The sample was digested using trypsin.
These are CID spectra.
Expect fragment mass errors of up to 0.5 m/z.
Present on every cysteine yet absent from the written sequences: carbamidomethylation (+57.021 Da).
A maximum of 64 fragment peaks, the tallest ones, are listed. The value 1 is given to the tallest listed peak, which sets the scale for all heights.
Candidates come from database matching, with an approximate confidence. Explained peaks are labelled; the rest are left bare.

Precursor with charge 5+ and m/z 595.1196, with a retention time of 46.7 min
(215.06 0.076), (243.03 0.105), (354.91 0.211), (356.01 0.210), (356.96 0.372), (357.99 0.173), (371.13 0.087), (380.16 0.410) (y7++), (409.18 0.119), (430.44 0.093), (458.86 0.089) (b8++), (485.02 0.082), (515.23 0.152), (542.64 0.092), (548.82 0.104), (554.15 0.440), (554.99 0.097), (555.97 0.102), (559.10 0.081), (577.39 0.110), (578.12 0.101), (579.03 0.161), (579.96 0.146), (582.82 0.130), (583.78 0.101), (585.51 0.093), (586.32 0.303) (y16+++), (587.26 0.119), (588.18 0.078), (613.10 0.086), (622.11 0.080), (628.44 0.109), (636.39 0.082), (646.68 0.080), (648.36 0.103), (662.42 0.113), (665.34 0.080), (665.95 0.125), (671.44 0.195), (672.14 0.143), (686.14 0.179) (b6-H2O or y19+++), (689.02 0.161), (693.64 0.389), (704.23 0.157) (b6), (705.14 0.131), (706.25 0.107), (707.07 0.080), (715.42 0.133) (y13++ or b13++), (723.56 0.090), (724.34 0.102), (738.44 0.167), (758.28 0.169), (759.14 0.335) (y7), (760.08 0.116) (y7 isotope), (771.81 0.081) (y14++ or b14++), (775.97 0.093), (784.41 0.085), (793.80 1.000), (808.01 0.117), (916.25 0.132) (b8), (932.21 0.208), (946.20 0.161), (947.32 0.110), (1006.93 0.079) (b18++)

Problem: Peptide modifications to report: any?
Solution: Modifications to report: none.

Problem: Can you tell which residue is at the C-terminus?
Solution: K, that is, lysine.

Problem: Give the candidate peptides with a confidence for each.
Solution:
* SLNDHHVLLEGTLLKPNMVTPGSENKK | 99%

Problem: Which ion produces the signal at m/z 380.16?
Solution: For m/z 380.16, the assignment is y7++: the last 7 residues (PGSENKK), charge 2+.

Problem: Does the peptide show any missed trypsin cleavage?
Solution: Yes, 1; the enzyme did not cut after K26.

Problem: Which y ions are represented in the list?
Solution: y7 and y16.